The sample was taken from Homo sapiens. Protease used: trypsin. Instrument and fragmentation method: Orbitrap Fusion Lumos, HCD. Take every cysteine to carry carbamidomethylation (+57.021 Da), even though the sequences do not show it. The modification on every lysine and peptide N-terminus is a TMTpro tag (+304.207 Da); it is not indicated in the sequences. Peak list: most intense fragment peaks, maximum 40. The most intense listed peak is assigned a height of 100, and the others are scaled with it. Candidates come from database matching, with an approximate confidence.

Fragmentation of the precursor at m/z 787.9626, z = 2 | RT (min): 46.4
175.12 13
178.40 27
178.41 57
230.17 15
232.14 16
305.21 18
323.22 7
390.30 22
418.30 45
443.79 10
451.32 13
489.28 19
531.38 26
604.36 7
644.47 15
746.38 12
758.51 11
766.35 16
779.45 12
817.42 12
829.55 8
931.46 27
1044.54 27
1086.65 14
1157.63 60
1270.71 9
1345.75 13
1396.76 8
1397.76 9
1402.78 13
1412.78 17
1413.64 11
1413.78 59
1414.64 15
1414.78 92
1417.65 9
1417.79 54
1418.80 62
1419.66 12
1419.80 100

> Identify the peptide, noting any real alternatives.
#1 ILLNAGAEINSR - almost certain, 99%

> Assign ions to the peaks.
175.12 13 y1
178.40 27 ?
178.41 57 ?
230.17 15 ?
232.14 16 ?
305.21 18 intact tag
323.22 7 ?
390.30 22 a1
418.30 45 b1
443.79 10 ?
451.32 13 ?
489.28 19 y4
531.38 26 b2
604.36 7 ?
644.47 15 b3
746.38 12 y7
758.51 11 b4
766.35 16 ?
779.45 12 precursor-NH3²⁺
817.42 12 y8
829.55 8 b5
931.46 27 y9
1044.54 27 y10
1086.65 14 b8
1157.63 60 y11
1270.71 9 ?
1345.75 13 ?
1396.76 8 ?
1397.76 9 ?
1402.78 13 ?
1412.78 17 ?
1413.64 11 ?
1413.78 59 ?
1414.64 15 ?
1414.78 92 ?
1417.65 9 ?
1417.79 54 ?
1418.80 62 ?
1419.66 12 ?
1419.80 100 ?

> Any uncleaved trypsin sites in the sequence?
Missed sites: 0.